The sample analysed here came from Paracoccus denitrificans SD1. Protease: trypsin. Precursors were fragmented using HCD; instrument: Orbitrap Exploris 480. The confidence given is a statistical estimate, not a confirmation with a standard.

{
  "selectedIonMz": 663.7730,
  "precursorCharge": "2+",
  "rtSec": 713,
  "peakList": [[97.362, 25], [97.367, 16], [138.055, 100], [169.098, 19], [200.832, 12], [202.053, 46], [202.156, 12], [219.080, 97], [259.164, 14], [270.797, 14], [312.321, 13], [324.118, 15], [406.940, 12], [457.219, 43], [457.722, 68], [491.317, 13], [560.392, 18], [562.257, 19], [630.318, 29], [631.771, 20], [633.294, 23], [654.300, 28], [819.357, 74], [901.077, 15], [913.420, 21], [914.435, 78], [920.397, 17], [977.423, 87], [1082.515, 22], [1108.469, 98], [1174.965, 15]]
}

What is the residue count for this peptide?
Peptide length = 13 residues.

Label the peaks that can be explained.
219.080: b2
457.219: y4-H2O
562.257: y5
631.771: precursor-CH4SO^2
633.294: y6
819.357: y8
920.397: y9
977.423: y10
1108.469: y11

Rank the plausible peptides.
AM[Oxidation]MGTGEASGENR
Assignment confidence: confident
Other candidates: n/a

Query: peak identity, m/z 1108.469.
That peak, m/z 1108.469, is y11: the last 11 residues (MGTGEASGENR), charge 1+.

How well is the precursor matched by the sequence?
-1.9 ppm, based on a calculated m/z of 663.7743.

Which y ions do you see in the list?
y5, y6, y8, y9, y10 and y11.